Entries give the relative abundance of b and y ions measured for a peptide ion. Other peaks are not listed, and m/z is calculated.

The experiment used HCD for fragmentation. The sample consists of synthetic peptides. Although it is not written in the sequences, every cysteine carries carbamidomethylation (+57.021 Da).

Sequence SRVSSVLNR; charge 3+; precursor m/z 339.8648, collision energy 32
	175.119:75 y1
	201.627:2 y3++
	244.140:21 b2
	289.162:43 y2
	343.209:9 b3
	402.246:100 y3
	430.241:10 b4
	501.314:12 y4
	517.273:51 b5
	588.346:28 y5
	616.341:8 b6

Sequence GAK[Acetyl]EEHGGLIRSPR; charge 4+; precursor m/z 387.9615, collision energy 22
	129.066:6 b2
	299.171:3 b3
	331.530:3 y9+++
	374.544:3 y10+++
	399.751:1 y7++
	417.558:9 y11+++
	428.262:9 y8++
	474.260:100 y12+++
	496.791:4 y9++
	497.939:3 y13+++
	561.312:5 y10++
	625.834:3 y11++

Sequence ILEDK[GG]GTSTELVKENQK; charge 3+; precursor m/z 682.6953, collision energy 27
	147.113:6 y1
	227.175:30 b2
	356.218:4 b3
	373.214:2 y6++
	389.214:4 y3
	429.756:4 y7++
	471.245:3 b4
	518.257:7 y4
	544.801:3 y9++
	588.317:4 y10++
	638.841:3 y11++
	646.352:16 y5
	651.333:2 b11++
	667.352:32 y12++
	713.383:4 b5
	745.420:13 y6
	788.420:22 y13++
	829.436:2 b14++
	845.934:40 y14++
	858.504:8 y7
	910.455:100 y15++
	958.484:5 b8
	966.997:30 y16++
	987.547:4 y8
	1175.627:5 y10
	1188.574:2 b10
	1333.696:4 y12

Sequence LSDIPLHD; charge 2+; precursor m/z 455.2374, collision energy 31
	201.123:27 b2
	271.104:90 y2
	316.150:26 b3
	384.188:8 y3
	481.241:100 y4
	594.325:28 y5
	709.352:25 y6
	796.384:51 y7

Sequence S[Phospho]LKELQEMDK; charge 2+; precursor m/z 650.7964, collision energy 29
	147.113:18 y1
	262.140:19 y2
	393.180:17 y3
	409.185:2 b3
	510.755:42 y8++
	520.230:1 b8++
	522.223:14 y4
	538.227:1 b4
	567.297:23 y9++
	650.281:23 y5
	651.311:84 b5
	763.365:36 y6
	779.370:2 b6
	892.408:100 y7
	908.412:2 b7
	1020.503:11 y8
	1039.453:2 b8

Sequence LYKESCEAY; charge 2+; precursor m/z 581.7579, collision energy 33
	182.081:100 y1
	253.118:28 y2
	277.155:10 b2
	391.181:5 b6++
	405.250:3 b3
	455.702:7 b7++
	491.221:2 b8++
	534.292:11 b4
	542.192:2 y4
	621.324:6 b5
	781.355:10 b6
	886.361:25 y7
	910.398:15 b7
	981.435:8 b8
	1049.424:10 y8

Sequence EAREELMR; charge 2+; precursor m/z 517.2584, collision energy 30
	175.119:54 y1
	201.087:3 b2
	306.159:8 y2
	357.188:3 b3
	417.219:3 y6++
	419.243:19 y3
	452.737:100 y7++
	486.231:3 b4
	548.286:12 y4
	615.273:15 b5
	677.329:19 y5
	728.357:17 b6
	859.398:28 b7

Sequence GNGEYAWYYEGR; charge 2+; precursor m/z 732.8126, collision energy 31
	172.072:20 b2
	175.119:6 y1
	229.093:18 b3
	232.140:25 y2
	358.136:7 b4
	361.183:13 y3
	437.198:1 y6++
	521.199:2 b5
	524.246:37 y4
	592.236:2 b6
	687.310:80 y5
	778.315:1 b7
	873.389:100 y6
	944.426:89 y7
	1107.489:67 y8
	1236.532:10 y9
	1293.553:15 y10

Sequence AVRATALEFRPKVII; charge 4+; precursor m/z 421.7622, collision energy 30
	132.102:56 y1
	164.111:9 b3++
	171.113:29 b2
	245.186:58 y2
	250.153:16 b5++
	285.672:4 b6++
	327.214:34 b3
	372.238:7 y9+++
	398.251:26 b4
	436.789:41 y7++
	480.621:10 b13+++
	499.299:79 b5
	501.311:58 y8++
	505.312:36 y13+++
	538.335:45 y14+++
	557.853:52 y9++
	569.402:7 y5
	570.336:100 b6
	593.371:30 y10++
	643.895:5 y11++
	670.893:55 b12++
	683.420:12 b7
	720.428:14 b13++
	725.503:5 y6
	812.462:7 b8
	872.572:12 y7
	1001.614:16 y8

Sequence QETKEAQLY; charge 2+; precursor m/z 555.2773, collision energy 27
	182.081:100 y1
	258.108:15 b2
	295.165:67 y2
	344.169:3 b6++
	359.156:3 b3
	408.198:17 b7++
	423.224:4 y3
	464.740:21 b8++
	487.251:1 b4
	494.261:1 y4
	616.294:2 b5
	623.304:1 y5
	687.331:14 b6
	751.398:5 y6
	815.389:30 b7
	852.446:25 y7
	928.473:10 b8
	981.489:5 y8

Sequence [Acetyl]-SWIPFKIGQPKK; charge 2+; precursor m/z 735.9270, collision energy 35
	147.113:5 y1
	275.208:4 y2
	316.129:26 b2
	372.261:24 y3
	399.763:1 y7++
	401.218:5 b6++
	429.213:6 b3
	473.298:3 y8++
	500.319:2 y4
	521.824:27 y9++
	557.341:18 y5
	578.366:2 y10++
	670.425:17 y6
	798.520:15 y7
	945.588:9 y8
	1042.641:100 y9
	1155.725:4 y10

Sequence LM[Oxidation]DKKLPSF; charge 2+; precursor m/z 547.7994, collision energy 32
	166.086:27 y1
	253.118:27 y2
	261.127:24 b2
	350.171:100 y3
	376.154:14 b3
	421.744:14 b7++
	463.255:11 y4
	465.260:33 b8++
	491.257:73 y8++
	504.249:6 b4
	591.350:10 y5
	632.344:33 b5
	719.445:16 y6
	745.428:51 b6
	834.472:50 y7
	929.512:4 b8
	981.507:6 y8